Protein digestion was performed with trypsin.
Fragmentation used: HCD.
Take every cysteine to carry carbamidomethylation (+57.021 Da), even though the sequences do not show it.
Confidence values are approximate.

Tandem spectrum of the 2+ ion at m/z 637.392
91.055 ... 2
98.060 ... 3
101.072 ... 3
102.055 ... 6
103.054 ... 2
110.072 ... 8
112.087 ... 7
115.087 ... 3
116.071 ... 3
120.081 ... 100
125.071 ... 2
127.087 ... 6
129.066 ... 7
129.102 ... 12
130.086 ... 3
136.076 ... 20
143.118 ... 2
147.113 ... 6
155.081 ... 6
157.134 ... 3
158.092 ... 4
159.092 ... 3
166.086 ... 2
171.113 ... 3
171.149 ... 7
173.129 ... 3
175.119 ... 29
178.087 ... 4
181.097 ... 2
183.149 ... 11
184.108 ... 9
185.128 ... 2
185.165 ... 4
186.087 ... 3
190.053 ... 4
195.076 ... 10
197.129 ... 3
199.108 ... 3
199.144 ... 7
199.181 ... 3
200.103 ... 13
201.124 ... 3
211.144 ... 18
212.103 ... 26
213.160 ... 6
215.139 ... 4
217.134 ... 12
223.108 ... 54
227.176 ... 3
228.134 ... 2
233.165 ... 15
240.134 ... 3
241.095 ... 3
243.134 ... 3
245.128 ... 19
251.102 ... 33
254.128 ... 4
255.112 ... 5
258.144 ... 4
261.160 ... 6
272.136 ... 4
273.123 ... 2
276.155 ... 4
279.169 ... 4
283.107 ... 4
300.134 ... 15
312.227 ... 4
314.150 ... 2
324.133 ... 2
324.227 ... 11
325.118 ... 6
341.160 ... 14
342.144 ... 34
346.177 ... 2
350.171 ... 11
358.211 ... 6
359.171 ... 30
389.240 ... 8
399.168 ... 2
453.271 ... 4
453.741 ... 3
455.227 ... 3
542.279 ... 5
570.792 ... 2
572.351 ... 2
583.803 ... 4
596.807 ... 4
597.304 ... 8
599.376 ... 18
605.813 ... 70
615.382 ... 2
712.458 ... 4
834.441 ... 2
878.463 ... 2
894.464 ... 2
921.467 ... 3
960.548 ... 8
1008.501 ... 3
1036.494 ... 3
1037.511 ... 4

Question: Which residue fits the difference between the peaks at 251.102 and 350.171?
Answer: Spacing 99.069 -> valine (V), residue mass 99.068.

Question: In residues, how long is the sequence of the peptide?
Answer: The peptide is 11 residues long.

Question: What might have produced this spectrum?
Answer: SYVVIIPIIEK
Posterior probability: 99%

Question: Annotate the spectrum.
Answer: 102.055 is Imm-E | 129.102 is y1-H2O | 130.086 is y1-NH3 | 136.076 is Imm-Y | 147.113 is y1 | 223.108 is a2 | 251.102 is b2 | 258.144 is y2-H2O | 276.155 is y2 | 350.171 is b3 | 389.240 is y3 | 599.376 is y5 | 712.458 is y6

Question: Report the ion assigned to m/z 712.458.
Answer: The peak at m/z 712.458 is the ion y6, which here means the last 6 residues (IPIIEK), charge 1+.

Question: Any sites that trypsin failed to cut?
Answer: No site was missed.

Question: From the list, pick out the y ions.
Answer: y1, y2, y3, y5 and y6.

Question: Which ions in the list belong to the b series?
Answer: b2 and b3.